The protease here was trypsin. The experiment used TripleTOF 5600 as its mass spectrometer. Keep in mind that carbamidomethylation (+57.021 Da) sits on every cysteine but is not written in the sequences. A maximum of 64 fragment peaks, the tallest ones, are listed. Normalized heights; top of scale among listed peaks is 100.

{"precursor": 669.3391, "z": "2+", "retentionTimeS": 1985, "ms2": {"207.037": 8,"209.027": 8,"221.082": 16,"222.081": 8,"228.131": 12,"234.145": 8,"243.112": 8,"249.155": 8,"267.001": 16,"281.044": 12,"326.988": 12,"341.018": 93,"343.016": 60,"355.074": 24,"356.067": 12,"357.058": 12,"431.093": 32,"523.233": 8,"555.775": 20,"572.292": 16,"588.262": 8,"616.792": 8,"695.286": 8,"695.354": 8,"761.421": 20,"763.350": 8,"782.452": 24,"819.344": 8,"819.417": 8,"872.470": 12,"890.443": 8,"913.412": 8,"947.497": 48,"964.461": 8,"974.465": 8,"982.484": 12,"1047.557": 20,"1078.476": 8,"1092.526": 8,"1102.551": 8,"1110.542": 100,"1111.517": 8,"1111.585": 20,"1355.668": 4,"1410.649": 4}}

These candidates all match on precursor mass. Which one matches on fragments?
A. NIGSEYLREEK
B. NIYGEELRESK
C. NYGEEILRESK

Select B (NIYGEELRESK). The b and y ion matches total 3 for A, 7 for B and 1 for C.

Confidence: 99%
Matched peaks:
b(2)+: 228.131
y(2)+: 234.145
y(9)++: 555.775
y(6)+: 761.421
y(7)+: 890.443
y(8)+: 947.497
y(9)-H2O+: 1092.526
y(9)+: 1110.542